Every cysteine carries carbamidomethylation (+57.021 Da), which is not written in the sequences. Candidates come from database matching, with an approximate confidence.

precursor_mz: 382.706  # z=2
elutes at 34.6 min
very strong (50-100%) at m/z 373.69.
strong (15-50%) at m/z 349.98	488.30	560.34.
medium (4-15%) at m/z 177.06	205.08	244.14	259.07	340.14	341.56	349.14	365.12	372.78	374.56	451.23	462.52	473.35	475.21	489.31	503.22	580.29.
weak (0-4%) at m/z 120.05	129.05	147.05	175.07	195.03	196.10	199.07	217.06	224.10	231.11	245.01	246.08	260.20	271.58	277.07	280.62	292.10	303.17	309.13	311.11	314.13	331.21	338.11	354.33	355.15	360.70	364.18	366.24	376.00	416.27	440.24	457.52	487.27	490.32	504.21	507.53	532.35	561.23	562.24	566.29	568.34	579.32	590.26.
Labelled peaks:
175.07,y1
303.17,y2
473.35,y4
560.34,y5
205.08,b2
292.10,b3
349.14,b4
331.21,b4-H2O
177.06,a2
373.69,parent-H2O(2+)
120.05,immonium F
561.23,y5 iso1
Peptide call: GFSGIQR (secure, 99%)
PTMs: none; Formula: C33H53N11O10; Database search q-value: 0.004; Protein match: Alpha-glucosidase (HNR31_001644, A0A7V9Z6L9); Residues: 470-476; Specificity: one end was not made by the enzyme

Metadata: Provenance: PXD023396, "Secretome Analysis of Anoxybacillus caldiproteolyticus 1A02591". The sample under study is from Thermaerobacillus caldiproteolyticus. The peptides result from digestion with trypsin. Acquisition: CID on LTQ Orbitrap Elite. Fragment m/z values are accurate only to about 0.5.